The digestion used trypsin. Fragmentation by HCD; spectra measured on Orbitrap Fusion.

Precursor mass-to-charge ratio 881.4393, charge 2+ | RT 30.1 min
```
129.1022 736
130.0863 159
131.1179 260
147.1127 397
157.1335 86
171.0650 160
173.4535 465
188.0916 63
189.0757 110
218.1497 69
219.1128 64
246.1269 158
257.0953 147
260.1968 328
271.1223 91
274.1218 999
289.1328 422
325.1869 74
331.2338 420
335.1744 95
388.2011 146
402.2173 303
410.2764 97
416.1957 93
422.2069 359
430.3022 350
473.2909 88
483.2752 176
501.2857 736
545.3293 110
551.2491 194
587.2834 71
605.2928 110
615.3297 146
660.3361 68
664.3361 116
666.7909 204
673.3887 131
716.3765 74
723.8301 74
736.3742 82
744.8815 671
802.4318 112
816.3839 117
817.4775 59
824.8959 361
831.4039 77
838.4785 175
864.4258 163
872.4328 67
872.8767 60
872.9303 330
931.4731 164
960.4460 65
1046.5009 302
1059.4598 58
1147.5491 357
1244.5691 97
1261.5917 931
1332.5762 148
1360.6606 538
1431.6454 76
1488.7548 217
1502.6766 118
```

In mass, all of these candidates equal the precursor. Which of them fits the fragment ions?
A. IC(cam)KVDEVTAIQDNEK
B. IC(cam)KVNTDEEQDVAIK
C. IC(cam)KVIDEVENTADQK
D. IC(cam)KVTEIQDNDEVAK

B, sequence IC(cam)KVNTDEEQDVAIK.

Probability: 99%
Explained peaks: 147.1127 (y1 +K) | 260.1968 (y2 +I) | 331.2338 (y3 +A) | 430.3022 (y4 +V) | 545.3293 (y5 +D) | 673.3887 (y6 +Q) | 802.4318 (y7 +E) | 931.4731 (y8 +E) | 1046.5009 (y9 +D) | 1147.5491 (y10 +T) | 1261.5917 (y11 +N) | 1360.6606 (y12 +V) | 1488.7548 (y13 +K) | 744.8815 (y13(2+)) | 824.8959 (y14(2+) +C(cam)) | 274.1218 (b2 +IC(cam)) | 402.2173 (b3 +K) | 501.2857 (b4 +V) | 615.3297 (b5 +N) | 716.3765 (b6 +T) | 831.4039 (b7 +D) | 960.4460 (b8 +E) | 1332.5762 (b11 +EQD) | 666.7909 (b11(2+)) | 1431.6454 (b12 +V) | 1502.6766 (b13 +A) | 129.1022 (y1-H2O) | 130.0863 (y1-NH3) | 1244.5691 (y11-NH3) | 736.3742 (y13-NH3(2+)) | 816.3839 (y14-NH3(2+)) | 483.2752 (b4-H2O) | 246.1269 (a2) | 473.2909 (a4) | 872.4328 (prec-H2O(2+)) | 872.9303 (prec-NH3(2+)) | 289.1328 (internal-C(cam)K) | 388.2011 (internal-C(cam)KV)